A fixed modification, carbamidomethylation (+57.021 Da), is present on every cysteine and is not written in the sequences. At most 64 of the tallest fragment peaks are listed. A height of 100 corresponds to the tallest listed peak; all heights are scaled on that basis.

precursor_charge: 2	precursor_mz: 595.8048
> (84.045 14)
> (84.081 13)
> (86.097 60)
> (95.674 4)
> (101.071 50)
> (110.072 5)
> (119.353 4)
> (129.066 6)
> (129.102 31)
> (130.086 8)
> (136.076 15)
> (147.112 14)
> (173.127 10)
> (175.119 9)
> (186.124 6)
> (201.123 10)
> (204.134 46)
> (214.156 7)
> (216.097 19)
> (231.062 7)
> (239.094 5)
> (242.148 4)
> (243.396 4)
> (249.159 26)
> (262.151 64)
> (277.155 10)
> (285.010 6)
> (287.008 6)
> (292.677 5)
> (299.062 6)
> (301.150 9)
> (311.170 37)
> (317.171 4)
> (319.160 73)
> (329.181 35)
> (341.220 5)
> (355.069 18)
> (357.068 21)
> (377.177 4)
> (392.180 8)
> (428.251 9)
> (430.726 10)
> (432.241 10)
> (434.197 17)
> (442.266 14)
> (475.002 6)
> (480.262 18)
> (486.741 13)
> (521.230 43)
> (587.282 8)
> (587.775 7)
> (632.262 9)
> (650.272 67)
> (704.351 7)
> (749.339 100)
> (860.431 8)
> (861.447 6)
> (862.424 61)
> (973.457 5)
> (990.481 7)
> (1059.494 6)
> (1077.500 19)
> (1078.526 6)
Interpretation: ISQLVESGDSR
Reliability: 0.99
Chemical formula: C48H83N15O20
Matched intensity: 59%
Organism: Bacillus atrophaeus
Precursor neutral mass: 1189.595 Da
Explained peaks: y1 (175.119), y2 (262.151), y3 (377.177), y4 (434.197), y5 (521.230), y6 (650.272), y7 (749.339), y8 (862.424), y9 (990.481), b2 (201.123), b3 (329.181), b4 (442.266), y6-H2O (632.262), y9-NH3 (973.457), y9-H2O^2 (486.741), y10-H2O (1059.494), b3-H2O (311.170), a2 (173.127), QL-CO internal (214.156), SQ internal (216.097), QL internal (242.148), QLV internal (341.220), SQLV internal (428.251), imm. E-H2O (84.045), imm. L/I (86.097), imm. Q (101.071)

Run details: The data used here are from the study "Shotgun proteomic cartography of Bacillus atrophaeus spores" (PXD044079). Species sampled: Bacillus atrophaeus ATCC 9372. Sample conditions: strain: ATCC 9372; material: spores; extract: SDS-PAGE single band, trypsin digest. The proteins had been digested by trypsin. Data acquired on Q Exactive HF.